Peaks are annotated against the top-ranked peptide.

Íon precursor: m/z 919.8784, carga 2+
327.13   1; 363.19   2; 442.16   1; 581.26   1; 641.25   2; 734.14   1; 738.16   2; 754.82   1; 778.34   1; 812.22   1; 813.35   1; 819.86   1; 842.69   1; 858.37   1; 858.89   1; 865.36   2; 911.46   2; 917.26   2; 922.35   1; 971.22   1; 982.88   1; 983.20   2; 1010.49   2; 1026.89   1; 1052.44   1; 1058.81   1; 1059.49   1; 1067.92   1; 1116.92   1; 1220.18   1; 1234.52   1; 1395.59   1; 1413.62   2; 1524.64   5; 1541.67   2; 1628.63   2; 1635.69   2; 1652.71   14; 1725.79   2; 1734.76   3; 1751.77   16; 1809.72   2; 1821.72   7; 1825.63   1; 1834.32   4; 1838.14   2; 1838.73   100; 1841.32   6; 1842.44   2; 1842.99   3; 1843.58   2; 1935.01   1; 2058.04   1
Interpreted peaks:
mz,ion
327.13,b3
363.19,y3
442.16,b4
641.25,b6
778.34,y6
865.36,y7
1838.73,p
First choice: PNDDAQFDASHYDSEK
Estimated confidence: fairly high
Other possibilities: none close
Mods: none
Share of listed intensity explained: 49%
Bonds covered: 6 of 15
Protein: Histone-binding protein RBBP4 (Rbbp4, Q60972)
Position in protein: 87-102
Species: Mus musculus
Observed mass: 1837.742 Da
Residues whose order the peaks leave open: P1-D3, A5-Q6, F7-A9, H11-D13, S14-K16

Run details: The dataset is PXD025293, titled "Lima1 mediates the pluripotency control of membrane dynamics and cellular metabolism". This one is from Mus musculus. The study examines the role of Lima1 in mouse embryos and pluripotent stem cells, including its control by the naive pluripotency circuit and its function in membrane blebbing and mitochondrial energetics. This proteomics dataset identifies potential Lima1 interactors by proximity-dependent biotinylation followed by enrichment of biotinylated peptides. Proximity-biotinylated lysates (1 mg) digested with LysC/trypsin; biotinylated peptides enriched with anti-biotin antibody beads; C18 Stage tips; nanoElute C18 90 min gradient; timsTOF Pro positive mode PASEF. Digestion was done with trypsin. The instrument in this experiment was timsTOF Pro. Note that fragments of known charge are reported as if singly charged.